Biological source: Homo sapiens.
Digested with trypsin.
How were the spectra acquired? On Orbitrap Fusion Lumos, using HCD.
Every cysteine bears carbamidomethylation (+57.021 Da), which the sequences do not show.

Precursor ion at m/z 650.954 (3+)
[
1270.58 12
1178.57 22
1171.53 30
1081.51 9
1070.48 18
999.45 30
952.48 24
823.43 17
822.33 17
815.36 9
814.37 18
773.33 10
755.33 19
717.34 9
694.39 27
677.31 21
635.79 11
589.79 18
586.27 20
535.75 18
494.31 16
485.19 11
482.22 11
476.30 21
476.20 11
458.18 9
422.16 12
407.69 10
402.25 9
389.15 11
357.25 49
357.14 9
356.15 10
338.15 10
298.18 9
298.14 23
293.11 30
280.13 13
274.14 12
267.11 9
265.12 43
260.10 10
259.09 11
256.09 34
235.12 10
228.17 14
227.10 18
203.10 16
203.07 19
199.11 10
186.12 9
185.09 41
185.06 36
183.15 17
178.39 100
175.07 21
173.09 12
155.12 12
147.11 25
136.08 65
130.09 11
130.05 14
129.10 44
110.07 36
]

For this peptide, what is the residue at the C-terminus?
The residue is arginine (R).

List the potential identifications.
1) YEEMQVTAGQHCDNLR (99%)

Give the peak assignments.
136.08: Y immonium, 265.12: a2, 110.07: H immonium, 293.11: b2, 1171.53: y10, 999.45: y8, 677.31: y5, 586.27: y10++, 535.75: y9++, 1070.48: y9, 814.37: y6, 422.16: b3, 389.15: EMQ internal, 407.69: y6++, 402.25: y3

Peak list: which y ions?
y3, y5, y6, y8, y9 and y10.